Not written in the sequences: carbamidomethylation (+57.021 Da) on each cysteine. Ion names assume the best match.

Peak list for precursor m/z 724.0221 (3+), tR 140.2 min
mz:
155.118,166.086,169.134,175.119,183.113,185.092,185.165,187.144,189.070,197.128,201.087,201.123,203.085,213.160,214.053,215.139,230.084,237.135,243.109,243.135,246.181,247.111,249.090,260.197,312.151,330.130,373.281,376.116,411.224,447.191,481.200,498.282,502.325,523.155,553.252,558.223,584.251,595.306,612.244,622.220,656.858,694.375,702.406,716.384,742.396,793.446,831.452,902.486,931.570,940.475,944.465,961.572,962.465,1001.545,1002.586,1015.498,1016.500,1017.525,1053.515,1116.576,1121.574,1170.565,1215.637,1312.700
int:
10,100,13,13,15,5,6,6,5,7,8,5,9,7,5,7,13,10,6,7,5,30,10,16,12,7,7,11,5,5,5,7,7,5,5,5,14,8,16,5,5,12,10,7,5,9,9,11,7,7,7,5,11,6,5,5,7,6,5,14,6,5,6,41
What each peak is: 260.197: y2 +LK | 373.281: y3 +L | 187.144: y3++ | 502.325: y4 +E | 702.406: y6 +AE | 831.452: y7 +E | 902.486: y8 +A | 1001.545: y9 +V | 1116.576: y10 +D | 1215.637: y11 +V | 1312.700: y12 +P | 656.858: y12++ | 962.465: y17++ | 247.111: b2 +VM[Oxidation] | 622.220: b5 +MED | 716.384: y13-H2O++ | 183.113: b2-CH4SO | 558.223: b5-CH4SO | 330.130: internal EAE | 376.116: internal MED | 411.224: internal PVDV | 523.155: internal M[Oxidation]MED
Match: VM[Oxidation]MEDVHPVDVAEAEELLK, 99%
Elemental formula: C93H152N22O33S2
Matched intensity: 37%
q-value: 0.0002
Protein match: Spectrin beta chain (sma-1, G5EFW3)
Location: 1261-1279
Protein's organism: Caenorhabditis elegans
Precursor neutral mass: 2169.044 Da

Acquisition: The study covers Caenorhabditis elegans and Homo sapiens. The protein sample was treated with trypsin for digestion. Instrument: Q Exactive HF; fragmentation: HCD.